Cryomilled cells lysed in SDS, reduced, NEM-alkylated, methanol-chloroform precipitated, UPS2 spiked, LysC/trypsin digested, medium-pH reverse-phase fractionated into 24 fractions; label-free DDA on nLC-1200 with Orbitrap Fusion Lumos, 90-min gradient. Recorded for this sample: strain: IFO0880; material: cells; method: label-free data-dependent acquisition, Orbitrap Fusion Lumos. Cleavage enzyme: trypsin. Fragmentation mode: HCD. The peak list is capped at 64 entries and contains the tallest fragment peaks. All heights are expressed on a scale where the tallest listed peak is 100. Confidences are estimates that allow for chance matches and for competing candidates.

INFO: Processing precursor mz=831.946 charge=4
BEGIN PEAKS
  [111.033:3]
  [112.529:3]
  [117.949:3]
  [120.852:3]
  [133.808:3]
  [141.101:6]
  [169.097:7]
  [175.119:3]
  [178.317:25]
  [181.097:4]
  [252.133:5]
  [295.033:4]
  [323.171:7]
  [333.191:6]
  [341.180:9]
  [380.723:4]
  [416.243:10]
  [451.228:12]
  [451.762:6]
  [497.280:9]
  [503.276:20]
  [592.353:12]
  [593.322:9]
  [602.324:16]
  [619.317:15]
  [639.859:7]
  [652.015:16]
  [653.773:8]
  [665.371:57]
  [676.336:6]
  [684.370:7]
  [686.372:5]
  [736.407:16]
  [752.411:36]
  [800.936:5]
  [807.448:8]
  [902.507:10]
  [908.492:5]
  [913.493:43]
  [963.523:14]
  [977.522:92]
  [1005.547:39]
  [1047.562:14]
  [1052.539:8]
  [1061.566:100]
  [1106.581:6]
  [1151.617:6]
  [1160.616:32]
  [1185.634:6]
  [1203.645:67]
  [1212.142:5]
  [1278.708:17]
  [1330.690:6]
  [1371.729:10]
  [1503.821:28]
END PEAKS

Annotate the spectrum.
{"175.119": "y1 +R", "497.280": "y5", "665.371": "y7 +PA", "333.191": "y7^2", "736.407": "y8 +A", "807.448": "y9 +A", "908.492": "y10 +T", "1005.547": "y11 +P", "503.276": "y11^2", "1106.581": "y12 +T", "1203.645": "y13 +P", "602.324": "y13^2", "1371.729": "y15 +PA", "686.372": "y15^2", "1212.142": "y25^2", "592.353": "b6", "380.723": "b8^2 +PA", "416.243": "b9^2 +A", "902.507": "b10 +A", "451.762": "b10^2", "1278.708": "b14", "639.859": "b14^2", "1503.821": "b16 +PQ", "752.411": "b16^2", "800.936": "b17^2 +P", "913.493": "b19^2 +PQ", "977.522": "b20^2 +Q", "652.015": "b20^3", "684.370": "b21^3 +P", "1061.566": "b22^2 +A", "1160.616": "b24^2 +PT", "1330.690": "b28^2", "1185.634": "y13-H2O", "593.322": "y13-H2O^2", "1151.617": "b24-H2O^2", "141.101": "internal PA-CO", "169.097": "internal PA", "323.171": "internal PQP", "341.180": "internal PTAA", "451.228": "internal QPPQ", "619.317": "internal PPQQPA", "676.336": "internal PQPPQQ"}

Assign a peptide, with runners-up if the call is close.
RPAAPVPAAAPAAHPQPPQQPAPTPTAAPAPAPGR
Assignment confidence: very strong, 98%

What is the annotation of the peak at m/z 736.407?
The signal at m/z 736.407 corresponds to y8, namely the last 8 residues (APAPAPGR), charge 1+.